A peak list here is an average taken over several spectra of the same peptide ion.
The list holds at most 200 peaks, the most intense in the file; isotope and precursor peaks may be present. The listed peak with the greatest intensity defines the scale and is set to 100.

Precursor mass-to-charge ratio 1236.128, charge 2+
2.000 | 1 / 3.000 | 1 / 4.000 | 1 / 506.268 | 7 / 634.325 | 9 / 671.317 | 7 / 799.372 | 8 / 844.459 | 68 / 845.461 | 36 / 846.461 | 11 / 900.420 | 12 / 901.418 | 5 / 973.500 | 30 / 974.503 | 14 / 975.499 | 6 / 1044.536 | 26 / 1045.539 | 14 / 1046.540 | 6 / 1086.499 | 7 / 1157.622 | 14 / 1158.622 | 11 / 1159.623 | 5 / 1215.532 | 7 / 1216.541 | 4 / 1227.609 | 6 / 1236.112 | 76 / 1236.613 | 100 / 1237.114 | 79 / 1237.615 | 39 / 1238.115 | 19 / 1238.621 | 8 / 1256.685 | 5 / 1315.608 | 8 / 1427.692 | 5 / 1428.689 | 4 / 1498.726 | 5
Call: LAEDLEQTWEVLAEPIQTVMR (99%)
Elemental formula: C109H175N27O36S | Monoisotopic mass: 2470.2414 Da | Cleavages seen: 11 of 20
Peak assignments:
506.27	y(4)
634.33	y(5)
844.46	y(7)
973.50	y(8)
1044.54	y(9)
1157.62	y(10)
1256.69	y(11)
671.32	b(6)
799.37	b(7)
900.42	b(8)
1086.50	b(9)
1215.53	b(10)
1427.69	b(12)
1498.73	b(13)
1227.61	parent-NH3^2+
1236.11	parent^2+
845.46	y(7) isotope
846.46	y(7) 2nd isotope
901.42	b(8) isotope
974.50	y(8) isotope
975.50	y(8) 2nd isotope
1045.54	y(9) isotope
1046.54	y(9) 2nd isotope
1158.62	y(10) isotope
1159.62	y(10) 2nd isotope
1216.54	b(10) isotope
1236.61	parent^2+ isotope
1237.11	parent^2+ 2nd isotope
1237.62	parent^2+ 3rd isotope
1428.69	b(12) isotope

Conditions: The analysed material came from Zea mays. The fragmentation method was CID.